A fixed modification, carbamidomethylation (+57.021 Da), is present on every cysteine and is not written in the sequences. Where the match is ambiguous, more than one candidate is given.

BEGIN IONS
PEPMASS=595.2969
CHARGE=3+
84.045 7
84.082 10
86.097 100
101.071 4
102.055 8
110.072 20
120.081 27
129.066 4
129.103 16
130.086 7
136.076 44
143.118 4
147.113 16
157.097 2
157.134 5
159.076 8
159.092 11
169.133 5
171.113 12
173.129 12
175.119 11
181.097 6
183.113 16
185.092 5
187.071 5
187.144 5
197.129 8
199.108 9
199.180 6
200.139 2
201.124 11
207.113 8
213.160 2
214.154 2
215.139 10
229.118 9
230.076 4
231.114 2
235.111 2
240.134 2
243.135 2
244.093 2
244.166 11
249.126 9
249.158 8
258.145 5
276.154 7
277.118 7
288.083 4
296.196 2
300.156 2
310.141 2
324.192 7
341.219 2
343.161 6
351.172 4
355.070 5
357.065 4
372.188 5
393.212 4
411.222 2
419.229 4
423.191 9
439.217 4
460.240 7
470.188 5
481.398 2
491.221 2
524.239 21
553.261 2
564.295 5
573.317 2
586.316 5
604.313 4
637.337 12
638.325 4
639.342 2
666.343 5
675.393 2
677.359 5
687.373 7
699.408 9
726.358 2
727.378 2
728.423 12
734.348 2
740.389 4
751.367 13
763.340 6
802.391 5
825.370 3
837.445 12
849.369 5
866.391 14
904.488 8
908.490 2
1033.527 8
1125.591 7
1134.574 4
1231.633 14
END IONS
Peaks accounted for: y(1) +K (147.113), y(8) (904.488), y(9) +E (1033.527), y(10) +T (1134.574), y(11) +P (1231.633), b(2) +EF (277.118), b(4) +YI (553.261), b(6) +PT (751.367), y(1)-H2O (129.103), y(1)-NH3 (130.086), a(1) (102.055), a(2) (249.126), imm E-H2O (84.045), imm K-NH3 (84.082), imm L/I (86.097), imm H (110.072), imm F (120.081), imm Y (136.076)
Peptide matches:
1. EFYIPTESSSVHFLK (fairly confident)
PTMs: none
Chemical formula: C84H122N18O25
Theoretical neutral mass: 1782.8829 Da
Error: -7.8 ppm
Share of listed intensity explained: 41%
Bonds covered: 6 of 14
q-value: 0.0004
Source protein: Uncharacterized protein (SMACR_01347, A0A8S8ZUU1)
Protein positions: 1084-1098
Taxon: Sordaria macrospora
Order not shown by the fragments: E1-F2, Y3-I4, S8-L14

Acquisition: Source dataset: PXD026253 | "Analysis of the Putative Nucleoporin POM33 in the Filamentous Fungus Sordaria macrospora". Sample organism: Sordaria macrospora. The study asks which proteins interact with the putative nucleoporin POM33 in Sordaria macrospora, and whether it anchors the STRIPAK complex. TagRFP-T pulldowns from a POM33-TagRFP-T complemented deletion strain were compared with a free TagRFP-T control strain, with three biological replicates in two independent experiments, followed by label-free quantification. The sample: material: mycelium; medium: biomalt maize medium (BMM), liquid; time: 3 days growth; extract: anti-TagRFP-T pulldown, in-gel tryptic digest. The proteins were cleaved with trypsin. Acquisition instrument: Q Exactive HF. Peaks come from MaxQuant's processed lists, in which most multiply charged fragments are given as 1+.